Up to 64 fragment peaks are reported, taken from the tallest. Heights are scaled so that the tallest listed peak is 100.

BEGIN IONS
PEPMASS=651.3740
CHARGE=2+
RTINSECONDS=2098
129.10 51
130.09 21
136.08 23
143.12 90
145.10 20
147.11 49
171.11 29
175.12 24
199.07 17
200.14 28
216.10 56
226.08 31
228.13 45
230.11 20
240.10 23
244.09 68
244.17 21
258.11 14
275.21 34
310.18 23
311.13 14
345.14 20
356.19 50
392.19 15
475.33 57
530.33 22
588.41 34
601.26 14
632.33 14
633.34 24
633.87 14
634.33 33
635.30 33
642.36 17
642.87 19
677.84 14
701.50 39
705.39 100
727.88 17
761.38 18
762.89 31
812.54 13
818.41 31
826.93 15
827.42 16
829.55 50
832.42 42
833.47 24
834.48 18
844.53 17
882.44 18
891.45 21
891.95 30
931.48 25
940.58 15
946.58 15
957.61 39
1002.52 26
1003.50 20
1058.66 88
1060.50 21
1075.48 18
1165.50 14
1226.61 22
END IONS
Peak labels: y1 147.11 | y2 275.21 | y4 475.33 | y5 588.41 | y6 701.50 | y7 829.55 | y8 957.61 | y9 1058.66 | b2 244.09 | b3 345.14 | b5 601.26 | b7 827.42 | y1-18 129.10 | y1-17 130.09 | y8-17 940.58 | b2-18 226.08 | a2 216.10 | parent-18^2+ 642.36 | parent-17^2+ 642.87
Hits:
- NETQQIISLKK (99%)
PTMs: none
Formula: C56H100N16O19
Precursor mass error: -1.2 ppm
Explained intensity: 38%
Cleavages seen: 8 of 10
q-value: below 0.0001
From protein: RUN and FYVE domain-containing protein 2 (RUFY2, Q8WXA3)
Position in protein: 475-485
Species: Homo sapiens
Precursor neutral mass: 1300.733 Da
Residues the ladder does not order: N1-E2, S8-L9

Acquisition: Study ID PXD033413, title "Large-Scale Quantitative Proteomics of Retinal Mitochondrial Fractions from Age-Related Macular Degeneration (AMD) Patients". Species sampled: Homo sapiens. Peptides were produced with trypsin as the protease. Mass spectrometer used: Orbitrap Fusion Lumos.